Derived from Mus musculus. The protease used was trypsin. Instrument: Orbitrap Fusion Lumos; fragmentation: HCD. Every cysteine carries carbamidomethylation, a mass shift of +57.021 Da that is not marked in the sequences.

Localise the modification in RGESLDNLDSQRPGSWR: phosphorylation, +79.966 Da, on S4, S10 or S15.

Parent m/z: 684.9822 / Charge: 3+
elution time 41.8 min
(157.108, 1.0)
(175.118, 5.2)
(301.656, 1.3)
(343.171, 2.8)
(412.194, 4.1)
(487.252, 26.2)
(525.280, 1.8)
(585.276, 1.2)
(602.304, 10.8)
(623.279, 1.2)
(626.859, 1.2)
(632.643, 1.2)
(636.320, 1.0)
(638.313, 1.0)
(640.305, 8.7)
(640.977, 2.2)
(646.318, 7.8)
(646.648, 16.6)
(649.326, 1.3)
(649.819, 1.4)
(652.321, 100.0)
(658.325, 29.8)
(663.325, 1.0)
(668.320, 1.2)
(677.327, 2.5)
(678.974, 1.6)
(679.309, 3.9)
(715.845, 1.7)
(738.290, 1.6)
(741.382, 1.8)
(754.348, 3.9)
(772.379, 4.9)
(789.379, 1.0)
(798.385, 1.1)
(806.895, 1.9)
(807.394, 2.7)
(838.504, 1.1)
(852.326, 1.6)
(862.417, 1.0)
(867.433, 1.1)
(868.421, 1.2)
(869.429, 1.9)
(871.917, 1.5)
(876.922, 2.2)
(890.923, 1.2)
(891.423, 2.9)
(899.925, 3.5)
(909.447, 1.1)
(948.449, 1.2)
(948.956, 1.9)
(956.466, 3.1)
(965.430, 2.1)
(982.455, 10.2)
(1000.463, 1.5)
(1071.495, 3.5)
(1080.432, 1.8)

The modification must be on S4, not on S10, to fit y8++ at 487.252, y13++ at 772.379 and b9 at 1080.432. The fragment evidence, y8++ at 487.252, y5 at 602.304 and y13++ at 772.379, agrees with S4 but not with S15. Result: site S4, RGES[Phospho]LDNLDSQRPGSWR.

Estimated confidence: 99%
Fragment ions: 157.108 y1-H2O, 175.118 y1, 301.656 y5++, 343.171 b3, 412.194 b4-H3PO4, 487.252 y8++, 525.280 b5-H3PO4, 585.276 y5-NH3, 602.304 y5, 640.305 b6-H3PO4, 649.326 y11-H2O++, 649.819 y11-NH3++, 652.321 precursor-H3PO4+++, 658.325 y11++, 677.327 b12-H3PO4++, 678.974 precursor-H2O+++, 679.309 precursor-NH3+++, 715.845 y12++, 738.290 b6, 741.382 y6-NH3, 754.348 b7-H3PO4, 772.379 y13++, 806.895 y14-H3PO4++, 807.394 y14-H3PO4++ M+1, 852.326 b7, 867.433 b8-H3PO4, 869.429 y7-NH3, 890.923 b16-H3PO4++, 899.925 y16-H3PO4++, 956.466 y8-NH3, 982.455 b9-H3PO4, 1071.495 y9-NH3, 1080.432 b9